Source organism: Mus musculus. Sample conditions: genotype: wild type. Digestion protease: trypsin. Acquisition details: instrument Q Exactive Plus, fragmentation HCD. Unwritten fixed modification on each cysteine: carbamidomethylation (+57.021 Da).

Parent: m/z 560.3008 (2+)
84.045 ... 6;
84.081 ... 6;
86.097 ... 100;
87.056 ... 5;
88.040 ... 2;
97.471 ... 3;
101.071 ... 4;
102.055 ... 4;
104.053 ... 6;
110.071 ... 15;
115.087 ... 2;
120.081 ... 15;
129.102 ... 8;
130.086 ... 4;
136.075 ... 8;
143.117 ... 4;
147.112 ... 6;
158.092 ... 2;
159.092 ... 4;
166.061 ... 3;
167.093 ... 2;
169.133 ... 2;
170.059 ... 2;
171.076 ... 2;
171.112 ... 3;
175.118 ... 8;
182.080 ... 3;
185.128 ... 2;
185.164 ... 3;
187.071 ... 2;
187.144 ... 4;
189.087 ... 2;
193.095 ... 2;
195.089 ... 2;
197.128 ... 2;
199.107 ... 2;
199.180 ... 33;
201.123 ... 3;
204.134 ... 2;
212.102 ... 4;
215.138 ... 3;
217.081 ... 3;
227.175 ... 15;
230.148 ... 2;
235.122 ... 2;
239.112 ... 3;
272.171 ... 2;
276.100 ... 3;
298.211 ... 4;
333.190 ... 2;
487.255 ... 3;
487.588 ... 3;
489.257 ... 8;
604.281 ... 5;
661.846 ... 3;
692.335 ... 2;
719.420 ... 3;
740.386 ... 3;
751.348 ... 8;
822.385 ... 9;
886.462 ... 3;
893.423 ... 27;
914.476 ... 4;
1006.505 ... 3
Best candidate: LLAAFDQWR
Reliability: 99%
PTMs: none; Molecular formula: C53H78N14O13; Calculated monoisotopic mass: 1118.5873 Da; Precursor error: -0.2 ppm; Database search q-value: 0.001; From protein: Dihydropyrimidinase-related protein 2 (Dpysl2, O08553); Position in protein: 116-124; Peptide ends: one end was not made by the enzyme; Stretches of unproven order: Q7-W8
Annotation: imm(L/I) (86.097); a2 (199.180); y7 (893.423); imm(F) (120.081); b2 (227.175); y6 (822.385); y5 (751.348); y3 (489.257); y1 (175.118); imm(Q-NH3) (84.045); y4 (604.281); imm(W) (159.092); imm(Q) (101.071); b3 (298.211); y8 (1006.505); internal LA (185.128); imm(D) (88.040); y1-NH3 (158.092)